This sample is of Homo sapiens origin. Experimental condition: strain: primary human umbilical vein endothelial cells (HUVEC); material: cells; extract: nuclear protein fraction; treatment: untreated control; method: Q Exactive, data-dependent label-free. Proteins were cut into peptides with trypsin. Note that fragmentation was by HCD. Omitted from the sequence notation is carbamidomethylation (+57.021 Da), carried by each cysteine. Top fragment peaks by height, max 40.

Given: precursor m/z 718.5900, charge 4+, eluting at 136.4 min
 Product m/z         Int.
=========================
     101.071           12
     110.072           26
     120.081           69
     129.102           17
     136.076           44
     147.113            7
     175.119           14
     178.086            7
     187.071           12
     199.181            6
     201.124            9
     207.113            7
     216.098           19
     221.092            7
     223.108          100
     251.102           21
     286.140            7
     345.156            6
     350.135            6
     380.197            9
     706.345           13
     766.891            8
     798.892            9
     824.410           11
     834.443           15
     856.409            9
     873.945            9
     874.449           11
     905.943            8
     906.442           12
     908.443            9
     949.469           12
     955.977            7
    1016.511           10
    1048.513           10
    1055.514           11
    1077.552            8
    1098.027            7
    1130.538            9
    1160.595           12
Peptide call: SYFSQYGEVVDCVIM(+15.99)KDKTTNQSR, highly likely
Modifications: oxidation on M15; Molecular formula: C122H191N33O43S2; Mass error: +3.3 ppm; Cleavages seen: 9 of 23; Protein's organism: Homo sapiens; Order not fixed by the main ion series: S1-Y2, F3-Y6, G7-V9, C12-K16, T19-S23
Matched peaks: a2 = 223.108; immonium F = 120.081; immonium Y = 136.076; b2 = 251.102; internal SQ = 216.098; y7 = 834.443; y1 = 175.119; y6 = 706.345; immonium Q = 101.071; y8 = 949.469; y10-CH4SO = 1160.595; internal GE = 187.071; y15 2+ M+1 = 906.442; y14-CH4SO 2+ = 824.410; y15-CH4SO 2+ M+1 = 874.449; y18 2+ = 1048.513; y18-CH4SO 2+ = 1016.511; y14 2+ = 856.409; y15-CH4SO 2+ = 873.945; y13 2+ = 798.892; y15 2+ = 905.943; y13-CH4SO 2+ = 766.891; internal GEV = 286.140; internal YG = 221.092; internal YGE = 350.135